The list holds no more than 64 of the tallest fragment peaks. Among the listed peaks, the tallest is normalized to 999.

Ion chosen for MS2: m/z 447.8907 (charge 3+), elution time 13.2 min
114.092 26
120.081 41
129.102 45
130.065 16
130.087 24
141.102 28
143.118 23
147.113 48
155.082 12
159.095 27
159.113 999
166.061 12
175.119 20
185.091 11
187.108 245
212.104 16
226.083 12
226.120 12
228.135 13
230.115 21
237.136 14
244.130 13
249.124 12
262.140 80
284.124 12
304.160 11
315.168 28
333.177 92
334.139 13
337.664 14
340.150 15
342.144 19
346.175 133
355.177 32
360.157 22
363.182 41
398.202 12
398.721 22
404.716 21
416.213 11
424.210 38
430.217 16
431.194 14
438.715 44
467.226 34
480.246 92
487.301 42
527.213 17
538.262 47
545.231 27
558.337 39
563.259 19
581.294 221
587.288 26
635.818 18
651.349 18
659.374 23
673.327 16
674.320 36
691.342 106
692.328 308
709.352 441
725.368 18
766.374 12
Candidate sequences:
1. APGEQDWASRPK 90%
Calculated monoisotopic mass: 1340.6473 Da
Explained intensity: 8%
Backbone bonds with an ion: 6 of 11
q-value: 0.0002
Stretches of unproven order: E4-W7, S9-P11
Identified fragments: 129.102 (y1-H2O); 130.087 (y1-NH3); 141.102 (a2); 147.113 (y1); 226.120 (b3); 424.210 (y11+++); 487.301 (y4); 558.337 (y5); 587.288 (y10++); 635.818 (y11++)
Probably co-isolated: QDLAYER, 2+, precursor 447.72. Ions: 175.119 (y1); 304.160 (y2); 467.226 (y3); 538.262 (y4); 651.349 (y5); 766.374 (y6)

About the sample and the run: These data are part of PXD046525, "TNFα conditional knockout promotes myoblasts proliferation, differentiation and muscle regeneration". The sample material stems from Mus musculus. The sample: material: primary myoblasts; genotype: floxed control (Tnf flox); time: 2 days differentiation; extract: nuclear protein fraction. Protease: trypsin. The instrument in this experiment was Orbitrap Exploris 480; ions were fragmented by HCD.